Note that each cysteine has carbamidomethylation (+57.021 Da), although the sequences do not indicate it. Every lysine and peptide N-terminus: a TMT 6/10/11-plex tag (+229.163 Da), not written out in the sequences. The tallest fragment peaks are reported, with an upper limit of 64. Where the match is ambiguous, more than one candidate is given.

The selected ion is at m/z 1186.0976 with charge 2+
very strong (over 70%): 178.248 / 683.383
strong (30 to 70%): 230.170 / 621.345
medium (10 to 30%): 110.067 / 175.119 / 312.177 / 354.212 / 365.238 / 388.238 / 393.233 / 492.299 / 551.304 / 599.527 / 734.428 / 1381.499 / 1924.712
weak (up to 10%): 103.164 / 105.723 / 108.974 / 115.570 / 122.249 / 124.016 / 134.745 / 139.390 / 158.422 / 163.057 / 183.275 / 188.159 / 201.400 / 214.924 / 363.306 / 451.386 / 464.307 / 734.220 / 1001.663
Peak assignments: 175.119 y1 | 230.170 cleaved tag | 312.177 y2 | 365.238 a1 | 393.233 b1 | 464.307 a2 | 492.299 b2 | 621.345 b3 | 734.428 b4
Putative peptide: YVELFLNSTAGASGGAYEHR (90%)
Bonds covered: 6 of 19
Taxon: Homo sapiens

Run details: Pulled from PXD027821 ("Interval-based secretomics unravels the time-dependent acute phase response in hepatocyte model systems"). The sample was sourced from Homo sapiens. Recorded for this sample: material: secretome (cell culture supernatant). Proteins were subjected to digestion with trypsin. MS used: Q Exactive.